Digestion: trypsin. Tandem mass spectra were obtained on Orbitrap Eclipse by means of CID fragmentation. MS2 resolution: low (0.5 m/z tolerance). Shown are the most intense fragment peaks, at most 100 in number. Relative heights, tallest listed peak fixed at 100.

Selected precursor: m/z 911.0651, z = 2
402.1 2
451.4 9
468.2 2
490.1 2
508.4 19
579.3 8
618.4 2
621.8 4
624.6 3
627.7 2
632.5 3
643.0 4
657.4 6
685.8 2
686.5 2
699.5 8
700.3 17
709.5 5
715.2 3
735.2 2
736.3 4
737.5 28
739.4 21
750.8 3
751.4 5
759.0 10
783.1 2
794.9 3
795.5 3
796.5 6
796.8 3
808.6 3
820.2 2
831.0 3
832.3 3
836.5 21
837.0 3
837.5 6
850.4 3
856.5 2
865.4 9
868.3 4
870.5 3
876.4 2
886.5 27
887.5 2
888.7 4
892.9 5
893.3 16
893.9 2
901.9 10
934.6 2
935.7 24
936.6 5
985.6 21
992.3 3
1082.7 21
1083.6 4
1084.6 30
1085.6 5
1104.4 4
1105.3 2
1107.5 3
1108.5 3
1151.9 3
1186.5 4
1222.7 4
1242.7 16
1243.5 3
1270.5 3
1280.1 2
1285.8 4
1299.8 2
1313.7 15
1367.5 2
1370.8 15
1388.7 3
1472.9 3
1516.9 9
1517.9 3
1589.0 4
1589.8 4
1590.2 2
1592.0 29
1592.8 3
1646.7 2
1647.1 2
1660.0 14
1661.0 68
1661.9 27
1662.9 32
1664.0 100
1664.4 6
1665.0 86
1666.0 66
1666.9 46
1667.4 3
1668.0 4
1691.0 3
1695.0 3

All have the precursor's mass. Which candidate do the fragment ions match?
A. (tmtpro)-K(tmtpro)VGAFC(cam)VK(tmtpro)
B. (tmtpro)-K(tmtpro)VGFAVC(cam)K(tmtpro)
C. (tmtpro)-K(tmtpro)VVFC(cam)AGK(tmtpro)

Answer: C
Matches among the b and y ions: 8 for A, 8 for B and 17 for C.

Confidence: 0.99
Annotation: 1084.6 is y7; 737.5 is b1; 886.5 is y5; 935.7 is b3; 985.6 is y6; 739.4 is y4; 836.5 is b2; 1082.7 is b4; 508.4 is y2; 1242.7 is b5; 1370.8 is b7; 1313.7 is b6; 901.9 is precursor-H2O^2; 451.4 is y1; 579.3 is y3; 1085.6 is y7 isotope; 936.6 is b3 isotope; 709.5 is a1; 1285.8 is a6; 1083.6 is b4 isotope; 808.6 is a2; 1243.5 is b5 isotope; 887.5 is y5 isotope